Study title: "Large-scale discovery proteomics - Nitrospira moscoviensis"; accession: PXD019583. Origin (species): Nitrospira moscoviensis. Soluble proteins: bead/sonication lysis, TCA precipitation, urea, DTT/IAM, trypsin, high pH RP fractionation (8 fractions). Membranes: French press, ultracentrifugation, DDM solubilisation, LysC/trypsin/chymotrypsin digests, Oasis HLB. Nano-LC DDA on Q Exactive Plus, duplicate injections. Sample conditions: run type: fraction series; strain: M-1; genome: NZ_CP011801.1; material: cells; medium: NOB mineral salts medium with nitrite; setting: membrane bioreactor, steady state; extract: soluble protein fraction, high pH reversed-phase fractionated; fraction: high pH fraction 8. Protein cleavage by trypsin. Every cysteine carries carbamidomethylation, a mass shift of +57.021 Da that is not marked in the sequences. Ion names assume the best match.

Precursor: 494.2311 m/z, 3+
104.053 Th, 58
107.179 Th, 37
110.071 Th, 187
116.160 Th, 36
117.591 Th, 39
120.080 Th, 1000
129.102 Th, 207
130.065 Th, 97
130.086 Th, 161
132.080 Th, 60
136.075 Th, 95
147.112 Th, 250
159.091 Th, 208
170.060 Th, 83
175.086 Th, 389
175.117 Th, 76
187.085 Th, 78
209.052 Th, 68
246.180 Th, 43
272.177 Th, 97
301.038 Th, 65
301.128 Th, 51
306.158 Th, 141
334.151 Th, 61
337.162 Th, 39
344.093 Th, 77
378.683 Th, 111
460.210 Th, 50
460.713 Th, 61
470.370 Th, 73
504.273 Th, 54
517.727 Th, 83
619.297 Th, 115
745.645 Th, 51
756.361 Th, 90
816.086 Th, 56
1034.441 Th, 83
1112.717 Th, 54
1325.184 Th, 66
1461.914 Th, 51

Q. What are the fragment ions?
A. 110.071: immonium H | 120.080: immonium F | 129.102: y1-H2O | 130.086: y1-NH3 | 136.075: immonium Y | 147.112: y1 | 159.091: immonium W | 246.180: y2 | 301.128: int YH | 306.158: a2 | 334.151: b2 | 378.683: y7++ | 460.210: y8++ | 504.273: y5 | 517.727: y9++ | 619.297: y6 | 756.361: y7 | 1034.441: y9

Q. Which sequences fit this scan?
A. FWIDYHDNGSVK
Assignment confidence: almost certain

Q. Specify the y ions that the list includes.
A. y1, y2, y5, y6, y7, y8 and y9.

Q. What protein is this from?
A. Putative Cytochrome c biogenesis protein, ResB-like (NITMOv2_0705, A0A0K2G842), residues 234 to 245.

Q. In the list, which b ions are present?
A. b2.